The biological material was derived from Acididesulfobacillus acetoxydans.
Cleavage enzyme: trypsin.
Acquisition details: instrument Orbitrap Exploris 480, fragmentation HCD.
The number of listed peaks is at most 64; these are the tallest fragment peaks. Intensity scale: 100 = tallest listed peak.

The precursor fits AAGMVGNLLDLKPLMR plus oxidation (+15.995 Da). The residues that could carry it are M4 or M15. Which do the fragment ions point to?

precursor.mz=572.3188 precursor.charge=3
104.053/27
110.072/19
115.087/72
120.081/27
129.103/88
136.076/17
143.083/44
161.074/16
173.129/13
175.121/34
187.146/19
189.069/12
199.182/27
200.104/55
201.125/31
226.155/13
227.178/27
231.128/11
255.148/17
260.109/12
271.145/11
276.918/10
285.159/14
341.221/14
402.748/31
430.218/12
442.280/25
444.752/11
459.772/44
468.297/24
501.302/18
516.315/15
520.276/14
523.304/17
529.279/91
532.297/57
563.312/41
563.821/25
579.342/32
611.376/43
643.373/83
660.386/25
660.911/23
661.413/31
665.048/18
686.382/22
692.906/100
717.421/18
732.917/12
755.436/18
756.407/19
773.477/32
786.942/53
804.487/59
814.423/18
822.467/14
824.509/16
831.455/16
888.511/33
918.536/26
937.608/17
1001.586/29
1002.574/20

The peptide is AAGMVGNLLDLKPLM[Oxidation]R, with the modification on M15. Localization to M15 is in line with y4 at 532.297, y11(2+) at 643.373 and y12(2+) at 692.906; localization to M4 is not.

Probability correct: 0.99
Peak annotations: 104.053 imm M | 115.087 a2 | 143.083 b2 | 175.121 y1 | 200.104 b3 | 260.109 internal-AGM | 271.145 internal-VGN | 285.159 internal-GNL | 341.221 internal-NLL | 430.218 b5 | 444.752 y7(2+) | 468.297 y4-CH4SO | 501.302 y8(2+) | 532.297 y4 | 611.376 y11-CH4SO(2+) | 643.373 y11(2+) | 660.386 y5 | 660.911 y12-CH4SO(2+) | 661.413 y12-CH4SO(2+) iso1 | 692.906 y12(2+) | 773.477 y6 | 786.942 y14(2+) | 822.467 y15(2+) | 824.509 y7-CH4SO | 888.511 y7 | 1001.586 y8